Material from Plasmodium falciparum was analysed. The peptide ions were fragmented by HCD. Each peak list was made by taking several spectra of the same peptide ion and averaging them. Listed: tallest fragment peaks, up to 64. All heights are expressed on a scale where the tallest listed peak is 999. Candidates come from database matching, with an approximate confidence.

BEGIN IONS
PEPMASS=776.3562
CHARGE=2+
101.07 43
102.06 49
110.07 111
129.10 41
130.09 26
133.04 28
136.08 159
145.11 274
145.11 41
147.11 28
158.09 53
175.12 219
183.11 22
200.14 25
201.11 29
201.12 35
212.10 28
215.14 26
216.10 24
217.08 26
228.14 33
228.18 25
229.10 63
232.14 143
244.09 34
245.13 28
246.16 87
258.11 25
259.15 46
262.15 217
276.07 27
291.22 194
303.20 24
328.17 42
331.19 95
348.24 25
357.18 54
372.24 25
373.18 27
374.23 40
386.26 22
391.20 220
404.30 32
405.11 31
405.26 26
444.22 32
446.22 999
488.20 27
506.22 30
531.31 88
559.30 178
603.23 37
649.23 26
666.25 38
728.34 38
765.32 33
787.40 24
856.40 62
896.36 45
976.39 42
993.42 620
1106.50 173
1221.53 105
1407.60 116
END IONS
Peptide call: [+144.1021]-WDIPMVC[+57.0215]DESR
Chance of being right: 0.99
Alternative assignments: nothing close
Modifications: an iTRAQ 4-plex tag on the N-terminus and carbamidomethylation on C7; Formula: C63[13C]3H102N17[15N]O21S2; Intensity explained: 70%; Backbone bonds with an ion: 10 of 10
Peaks accounted for:
immonium E	102.06
immonium C(cam)	133.04
intact tag	145.11
y1-NH3	158.09
y1	175.12
int. PM-CO	201.11
int. ES	217.08
int. PM	229.10
y2-NH3	245.13
y2	262.15
int. C[+57.0215]D	276.07
a1	303.20
int. PMV	328.17
b1	331.19
y3-H2O	373.18
y3	391.20
int. C[+57.0215]DE	405.11
b2	446.22
int. PMVC[+57.0215]	488.20
y4	506.22
a3	531.31
b3	559.30
int. PMVC[+57.0215]D	603.23
y5-NH3	649.23
y5	666.25
y6	765.32
b5	787.40
y7	896.36
y8-NH3	976.39
y8	993.42
y9	1106.50
y10	1221.53